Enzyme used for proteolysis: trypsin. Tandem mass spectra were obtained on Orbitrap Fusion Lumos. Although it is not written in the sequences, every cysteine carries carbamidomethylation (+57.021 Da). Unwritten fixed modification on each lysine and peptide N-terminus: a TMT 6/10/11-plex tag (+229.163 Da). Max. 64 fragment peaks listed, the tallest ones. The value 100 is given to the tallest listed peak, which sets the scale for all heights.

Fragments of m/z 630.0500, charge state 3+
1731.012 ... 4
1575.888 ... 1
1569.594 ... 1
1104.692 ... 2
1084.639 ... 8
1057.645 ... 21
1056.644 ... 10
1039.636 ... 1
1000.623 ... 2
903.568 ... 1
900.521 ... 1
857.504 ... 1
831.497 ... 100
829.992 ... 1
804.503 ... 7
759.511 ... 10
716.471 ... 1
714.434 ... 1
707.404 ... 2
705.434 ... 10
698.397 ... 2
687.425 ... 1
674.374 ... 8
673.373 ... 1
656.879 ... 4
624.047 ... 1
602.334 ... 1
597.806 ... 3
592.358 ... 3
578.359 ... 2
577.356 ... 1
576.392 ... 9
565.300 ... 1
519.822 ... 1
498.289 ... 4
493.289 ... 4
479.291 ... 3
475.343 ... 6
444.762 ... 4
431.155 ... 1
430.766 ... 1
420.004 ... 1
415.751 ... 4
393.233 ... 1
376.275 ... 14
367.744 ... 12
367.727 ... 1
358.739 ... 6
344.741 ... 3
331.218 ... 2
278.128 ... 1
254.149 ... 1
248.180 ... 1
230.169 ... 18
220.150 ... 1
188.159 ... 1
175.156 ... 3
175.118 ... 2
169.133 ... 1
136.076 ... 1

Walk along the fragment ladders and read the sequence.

The 3+ precursor at m/z 630.0500 corresponds to a neutral mass of 1887.128 Da.

y-ion ladder, read starting at the C-terminus, from H2O plus a proton (19.018):
y1 376.275: +357.257 = K(+229.16)
y2 475.343: +99.068 = V
y3 576.392: +101.049 = T
y4 705.434: +129.042 = E
y5 804.503: +99.069 = V
y6 903.568: +99.065 = V
y7 1000.623: +97.055 = P
y8 1057.645: +57.022 = G
Spacing between the final y ion and MH+: 830.49 = residues left unassigned

We read the b series from the N-terminus, starting from a proton (1.007):
b2 716.471: +715.464 = possibly E + K(+229.16), after taking off the terminal +229.16 (order not shown)
b3 831.497: +115.026 = tentatively D
b? 1084.639: +253.142 = possibly P + R (order not shown)

These singly charged ions give only part of the sequence: <gap 715.464><gap 115.026>GPVVETVK.

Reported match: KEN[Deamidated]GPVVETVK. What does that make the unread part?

[TMT6plex]-K[TMT6plex]E weighs 715.463, for the gap of 715.464.
N[Deamidated] weighs 115.027, for the gap of 115.026.
The peptide's calculated mass is 1887.129 Da.

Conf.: high
Assignments: {"b3": 831.497, "y8": 1057.645, "intact tag": 230.169, "y1": 376.275, "a6": 1056.644, "y4": 705.434, "y3": 576.392, "b6": 1084.639, "y5": 804.503, "y2": 475.343, "b2++": 358.739, "b4++": 444.762, "b5++": 493.289, "b8++": 656.879, "b7++": 592.358, "b9++": 707.404, "b9-H2O++": 698.397, "y7": 1000.623, "y4-H2O": 687.425, "parent-H2O+++": 624.047, "GPV internal": 254.149, "b2": 716.471, "y8-H2O": 1039.636, "y6": 903.568}